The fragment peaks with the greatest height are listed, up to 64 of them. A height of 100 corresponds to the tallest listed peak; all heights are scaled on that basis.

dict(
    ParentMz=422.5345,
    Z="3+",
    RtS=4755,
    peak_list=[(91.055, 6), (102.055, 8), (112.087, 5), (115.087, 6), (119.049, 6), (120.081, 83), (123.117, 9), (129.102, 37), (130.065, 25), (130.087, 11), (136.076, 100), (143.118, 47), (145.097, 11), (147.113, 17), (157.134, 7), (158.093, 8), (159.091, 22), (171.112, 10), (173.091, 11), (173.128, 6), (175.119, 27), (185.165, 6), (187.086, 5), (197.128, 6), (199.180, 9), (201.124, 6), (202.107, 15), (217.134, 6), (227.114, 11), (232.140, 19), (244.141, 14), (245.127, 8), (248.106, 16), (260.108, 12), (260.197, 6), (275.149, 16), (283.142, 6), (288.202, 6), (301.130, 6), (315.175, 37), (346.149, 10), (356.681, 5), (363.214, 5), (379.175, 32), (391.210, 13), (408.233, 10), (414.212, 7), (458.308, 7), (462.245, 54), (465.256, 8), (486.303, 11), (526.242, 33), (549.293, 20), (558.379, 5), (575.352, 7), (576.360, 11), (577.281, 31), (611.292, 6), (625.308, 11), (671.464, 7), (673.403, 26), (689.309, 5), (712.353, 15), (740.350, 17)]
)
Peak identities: y1 +R = 175.12; y2 +G = 232.14; y3 +M[Oxidation] = 379.18; y4 +F = 526.24; y5 +Y = 689.31; b2 +SR = 244.14; b3 +F = 391.21; b4 +W = 577.28; b5 +Y = 740.35; y1-17 = 158.09; y3-64 = 315.18; y4-64 = 462.25; y5-64 = 625.31; b2-17 = 227.11; a3 = 363.21; a4 = 549.29; a5 = 712.35; Imm-R-17 = 112.09; Imm-F = 120.08; Imm-Y = 136.08; Imm-W = 159.09
Possible peptides:
#1 SRFWYFM[Oxidation]GR (prob. 0.99)
PTMs: oxidation on M7
Chemical formula: C60H80N16O13S
Calculated monoisotopic mass: 1264.5811 Da
Mass error: +0.4 ppm
Matched intensity: 55%
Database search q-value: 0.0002
Protein match: Large ribosomal subunit protein eL20 domain-containing protein (PANT1444_LOCUS13721, A0A7S0HMV8)
Precursor neutral mass: 1264.582 Da

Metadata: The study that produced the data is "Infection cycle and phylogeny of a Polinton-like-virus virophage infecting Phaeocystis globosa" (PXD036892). The sample: method: Q Exactive HF. Digestion: trypsin. Peptides were fragmented with HCD.